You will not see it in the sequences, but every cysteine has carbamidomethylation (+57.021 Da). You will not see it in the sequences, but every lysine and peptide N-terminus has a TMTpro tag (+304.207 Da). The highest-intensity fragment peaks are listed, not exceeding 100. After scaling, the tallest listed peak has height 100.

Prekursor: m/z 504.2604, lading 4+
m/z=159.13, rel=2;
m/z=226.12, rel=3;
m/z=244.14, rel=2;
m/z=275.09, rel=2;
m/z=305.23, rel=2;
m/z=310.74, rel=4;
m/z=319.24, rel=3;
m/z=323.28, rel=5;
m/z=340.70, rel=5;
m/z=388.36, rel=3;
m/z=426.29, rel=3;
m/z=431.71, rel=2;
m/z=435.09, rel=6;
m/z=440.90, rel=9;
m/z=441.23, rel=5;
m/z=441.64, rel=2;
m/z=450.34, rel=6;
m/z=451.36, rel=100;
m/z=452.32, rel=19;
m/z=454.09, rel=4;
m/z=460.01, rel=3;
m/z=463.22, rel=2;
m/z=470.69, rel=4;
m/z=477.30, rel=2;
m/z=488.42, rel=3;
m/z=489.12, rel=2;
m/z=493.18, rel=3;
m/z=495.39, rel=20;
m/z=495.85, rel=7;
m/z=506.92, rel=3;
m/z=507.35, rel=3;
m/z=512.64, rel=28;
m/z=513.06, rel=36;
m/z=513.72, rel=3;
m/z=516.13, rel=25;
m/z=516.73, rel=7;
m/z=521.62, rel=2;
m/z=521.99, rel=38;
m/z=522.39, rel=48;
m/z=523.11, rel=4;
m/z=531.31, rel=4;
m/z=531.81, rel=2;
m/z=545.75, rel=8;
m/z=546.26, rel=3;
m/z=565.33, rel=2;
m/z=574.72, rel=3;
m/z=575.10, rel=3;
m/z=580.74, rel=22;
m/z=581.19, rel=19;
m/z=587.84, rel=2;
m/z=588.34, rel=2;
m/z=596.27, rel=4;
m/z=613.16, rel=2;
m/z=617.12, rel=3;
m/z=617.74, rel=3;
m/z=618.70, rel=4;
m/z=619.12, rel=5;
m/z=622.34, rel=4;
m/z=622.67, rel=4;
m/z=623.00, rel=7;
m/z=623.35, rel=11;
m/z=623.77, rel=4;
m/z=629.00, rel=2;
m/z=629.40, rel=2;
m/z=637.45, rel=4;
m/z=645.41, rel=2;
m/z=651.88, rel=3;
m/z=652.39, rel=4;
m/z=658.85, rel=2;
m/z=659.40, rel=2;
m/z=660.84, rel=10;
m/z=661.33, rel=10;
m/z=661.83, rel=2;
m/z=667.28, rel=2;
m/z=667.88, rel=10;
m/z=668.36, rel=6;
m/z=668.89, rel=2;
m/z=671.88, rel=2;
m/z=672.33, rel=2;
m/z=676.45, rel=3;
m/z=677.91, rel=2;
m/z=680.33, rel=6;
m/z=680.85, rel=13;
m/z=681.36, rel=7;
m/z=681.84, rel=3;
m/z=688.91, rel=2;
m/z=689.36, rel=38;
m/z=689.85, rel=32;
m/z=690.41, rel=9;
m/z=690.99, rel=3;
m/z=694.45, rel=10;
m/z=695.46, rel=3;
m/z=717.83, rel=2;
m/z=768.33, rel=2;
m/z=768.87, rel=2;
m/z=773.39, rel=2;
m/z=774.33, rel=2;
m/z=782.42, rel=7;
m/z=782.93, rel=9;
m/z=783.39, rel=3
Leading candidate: CNTCIHTEGWK [0.99]
Mods: only the fixed ones; Formula: C74[13C]14H138N20[15N]4O25S2; Calculated mass: 2013.0057 Da; Explained intensity: 31%; Bonds covered: 4 of 10; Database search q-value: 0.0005; Organism: Macaca mulatta; Observed mass: 2013.012 Da
Matched peaks: 451.36 [y1 +K], 637.45 [y2 +W], 694.45 [y3 +G], 667.88 [y8^2+], 660.84 [b8^2+], 689.36 [b9^2+ +G], 522.39 [y6-H2O^2+], 159.13 [imm. W], 452.32 [y1 isotope], 695.46 [y3 isotope]

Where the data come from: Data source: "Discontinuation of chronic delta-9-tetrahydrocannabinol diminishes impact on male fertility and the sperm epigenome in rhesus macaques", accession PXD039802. The sample was obtained from Macaca mulatta. The sample: run type: fraction series; material: seminal fluid; mixed conditions: pre-THC, moderate THC, heavy THC and post-discontinuation samples plus pooled reference. The proteins underwent trypsin digestion. Run on Orbitrap Fusion. Fragment m/z values are accurate only to about 0.5.